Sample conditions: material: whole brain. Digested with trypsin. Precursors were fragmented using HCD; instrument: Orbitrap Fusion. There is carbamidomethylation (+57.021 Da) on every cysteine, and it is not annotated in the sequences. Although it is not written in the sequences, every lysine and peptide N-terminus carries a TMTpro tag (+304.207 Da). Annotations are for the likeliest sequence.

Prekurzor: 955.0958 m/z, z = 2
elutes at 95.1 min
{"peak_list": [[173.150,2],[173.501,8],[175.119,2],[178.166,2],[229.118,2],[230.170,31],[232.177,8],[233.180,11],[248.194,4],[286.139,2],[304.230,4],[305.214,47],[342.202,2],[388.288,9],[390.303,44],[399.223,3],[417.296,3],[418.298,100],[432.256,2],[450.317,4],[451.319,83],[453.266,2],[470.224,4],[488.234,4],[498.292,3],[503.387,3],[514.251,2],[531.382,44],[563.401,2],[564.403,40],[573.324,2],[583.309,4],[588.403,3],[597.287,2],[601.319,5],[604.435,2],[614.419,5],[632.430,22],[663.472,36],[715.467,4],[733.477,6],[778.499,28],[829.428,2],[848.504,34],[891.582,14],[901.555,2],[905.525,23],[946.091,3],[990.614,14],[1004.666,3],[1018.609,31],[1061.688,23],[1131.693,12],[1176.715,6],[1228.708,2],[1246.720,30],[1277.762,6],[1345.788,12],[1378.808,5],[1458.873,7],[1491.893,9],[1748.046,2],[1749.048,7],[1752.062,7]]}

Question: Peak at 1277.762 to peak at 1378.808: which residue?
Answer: The residue matching the gap of 101.046 is threonine (T), residue mass 101.048.

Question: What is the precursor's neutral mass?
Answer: 1908.177 Da, the result of (m/z minus 1.00728) times 2.

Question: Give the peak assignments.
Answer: y1 +K (451.319), y2 +I (564.403), y3 +V (663.472), y4 +D (778.499), y5 +I (891.582), y6 +L (1004.666), y7 +G (1061.688), y8 +D (1176.715), y9 +T (1277.762), y10 +T (1378.808), y11 +L (1491.893), b1 +I (418.298), b2 +L (531.382), b3 +T (632.430), b4 +T (733.477), b5 +D (848.504), b6 +G (905.525), b7 +L (1018.609), b8 +I (1131.693), b9 +D (1246.720), b10 +V (1345.788), b11 +I (1458.873), b3-H2O (614.419), b4-H2O (715.467), b9-H2O (1228.708), a1 (390.303), a2 (503.387), a3 (604.435), a7 (990.614), precursor-H2O 2+ (946.091), internal ID (229.118), internal DGL (286.139), internal LID (342.202), internal DGLI (399.223), cleaved tag (305.214)

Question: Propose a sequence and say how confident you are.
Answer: ILTTDGLIDVIK [99%]

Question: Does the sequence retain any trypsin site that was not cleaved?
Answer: Missed cleavages: none.